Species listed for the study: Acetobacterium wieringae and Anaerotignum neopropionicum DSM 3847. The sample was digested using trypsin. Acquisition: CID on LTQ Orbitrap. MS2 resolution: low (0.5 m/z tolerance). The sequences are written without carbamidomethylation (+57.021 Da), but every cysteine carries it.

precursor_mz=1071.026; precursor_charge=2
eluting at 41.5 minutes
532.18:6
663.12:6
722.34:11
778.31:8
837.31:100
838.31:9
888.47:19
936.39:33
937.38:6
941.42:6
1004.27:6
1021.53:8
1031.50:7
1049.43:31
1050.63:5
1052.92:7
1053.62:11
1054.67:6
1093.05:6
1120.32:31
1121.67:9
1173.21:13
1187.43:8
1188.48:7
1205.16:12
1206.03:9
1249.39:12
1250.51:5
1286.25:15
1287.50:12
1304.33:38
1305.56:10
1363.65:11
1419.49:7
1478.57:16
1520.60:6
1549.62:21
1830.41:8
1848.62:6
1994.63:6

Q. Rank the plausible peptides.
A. ISYDLADNEALVDTNNVFK
Match probability: 0.99

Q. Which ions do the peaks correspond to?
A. b6 663.12, y6 722.34, b7 778.31, y7 837.31, y7 13C 838.31, y8 936.39, y8 13C 937.38, b9-NH3 1004.27, b9 1021.53, y9-H2O 1031.50, y9 1049.43, y10 1120.32, b11-H2O 1187.43, y11 1249.39, y11 13C 1250.51, b12 1304.33, y12 1363.65, b13 1419.49, y13 1478.57, b14 1520.60, y14 1549.62, b18 1994.63